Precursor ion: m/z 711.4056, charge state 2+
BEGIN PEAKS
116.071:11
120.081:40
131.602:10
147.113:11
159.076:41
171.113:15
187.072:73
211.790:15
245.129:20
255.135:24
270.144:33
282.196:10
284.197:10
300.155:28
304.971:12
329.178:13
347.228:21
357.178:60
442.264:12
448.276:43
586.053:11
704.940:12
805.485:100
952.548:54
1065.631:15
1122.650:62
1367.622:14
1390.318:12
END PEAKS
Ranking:
  DAIGLFPFITSLK: secure, 99%
Mods: none; Calculated mass: 1420.7966 Da; Explained intensity: 76%; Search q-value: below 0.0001; From protein: Polyisoprenyl-teichoic acid--peptidoglycan teichoic acid transferase TagT (tagT, Q7WY78); Position in protein: 270-282; Protein's organism: Bacillus subtilis; Precursor neutral mass: 1420.797 Da
What each peak is:
  147.11 y1
  347.23 y3
  448.28 y4
  805.49 y7
  952.55 y8
  1065.63 y9
  1122.65 y10
  187.07 b2
  300.16 b3
  357.18 b4
  159.08 a2
  171.11 int IG
  245.13 int FP
  284.20 int IGL
  120.08 immonium F

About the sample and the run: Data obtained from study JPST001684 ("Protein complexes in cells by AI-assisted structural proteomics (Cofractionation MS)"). The sample is from Bacillus subtilis subsp. subtilis str. 168. Sample conditions: strain: 168. Digestion protease: trypsin. Instrument for these spectra: Q Exactive.